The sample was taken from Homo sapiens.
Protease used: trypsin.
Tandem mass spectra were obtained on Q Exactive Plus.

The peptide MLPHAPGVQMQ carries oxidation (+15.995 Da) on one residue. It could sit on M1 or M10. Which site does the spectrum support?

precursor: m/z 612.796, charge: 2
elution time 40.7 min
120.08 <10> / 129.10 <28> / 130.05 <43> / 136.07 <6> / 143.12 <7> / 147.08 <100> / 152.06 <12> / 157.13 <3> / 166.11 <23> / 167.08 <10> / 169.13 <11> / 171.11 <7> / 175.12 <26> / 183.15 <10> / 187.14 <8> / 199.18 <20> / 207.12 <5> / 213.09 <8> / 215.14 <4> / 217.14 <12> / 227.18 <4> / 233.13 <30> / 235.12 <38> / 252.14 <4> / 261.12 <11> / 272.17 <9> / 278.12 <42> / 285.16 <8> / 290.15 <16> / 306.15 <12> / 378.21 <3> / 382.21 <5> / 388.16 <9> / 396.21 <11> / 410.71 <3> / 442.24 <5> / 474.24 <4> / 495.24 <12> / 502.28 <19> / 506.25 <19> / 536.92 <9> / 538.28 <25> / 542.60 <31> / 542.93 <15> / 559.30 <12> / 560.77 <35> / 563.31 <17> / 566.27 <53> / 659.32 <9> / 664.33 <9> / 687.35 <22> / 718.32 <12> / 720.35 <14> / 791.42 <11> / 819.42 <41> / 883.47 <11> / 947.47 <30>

site: M1 | peptide: M(ox)LPHAPGVQMQ. When tested against y2+ at 278.12, b5+ at 566.27 and b8+ at 819.42, the placement at M1 holds and the placement at M10 does not.

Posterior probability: 99%
Identified fragments:
| m/z | ion |
|---|---|
| 147.08 | y1+ |
| 278.12 | y2+ |
| 659.32 | y6+ |
| 495.24 | b4+ |
| 566.27 | b5+ |
| 720.35 | b7+ |
| 819.42 | b8+ |
| 947.47 | b9+ |
| 474.24 | b9++ |
| 130.05 | y1-NH3+ |
| 388.16 | y3-H2O+ |
| 502.28 | b5-CH4SO+ |
| 883.47 | b9-CH4SO+ |
| 233.13 | a2+ |
| 538.28 | a5+ |
| 791.42 | a8+ |
| 285.16 | internal-GVQ |
| 306.15 | internal-PHA |
| 382.21 | internal-PGVQ |
| 559.30 | internal-PHAPGV |